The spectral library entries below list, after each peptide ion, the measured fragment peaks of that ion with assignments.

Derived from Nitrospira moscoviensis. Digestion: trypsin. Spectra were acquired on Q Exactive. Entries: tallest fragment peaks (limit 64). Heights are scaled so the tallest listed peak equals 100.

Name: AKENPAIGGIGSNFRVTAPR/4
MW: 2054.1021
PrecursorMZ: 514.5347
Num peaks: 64
143.118 24
147.113 20
152.106 11
153.102 13
157.133 12
158.093 19 y(1)-NH3
159.077 19
171.113 16
171.149 13
173.129 16
175.119 70 y(1)
183.150 22
185.165 18
187.071 18
195.112 14
199.181 14
200.139 18 b(2)
201.124 14
210.034 16
223.134 28
228.007 10
228.134 18 int(IGG)
234.124 10
239.128 12
241.144 29
244.093 20
244.166 15
255.145 32 y(2)-NH3
262.152 11
263.125 15
266.648 15
271.150 18
272.172 11 y(2)
292.163 10
400.234 11
426.201 19 b(4)-NH3
435.236 18
443.225 46 b(4)
445.285 13
469.243 11 int(KENP)
472.259 12 y(8)-NH3++
516.268 10
532.289 84
538.262 25
543.327 13 y(5)
552.801 60 y(10)++
583.394 18
609.343 12 y(11)++
611.316 44 b(6)
637.334 25
637.852 16 y(12)++
638.350 22 y(12)++ isotope
645.373 16
646.380 16
666.363 100 y(13)++
722.906 37 y(14)++
781.434 32
782.435 35
785.511 22
841.423 17
866.522 16
867.528 26
894.521 19
895.522 25
Posterior probability: 99%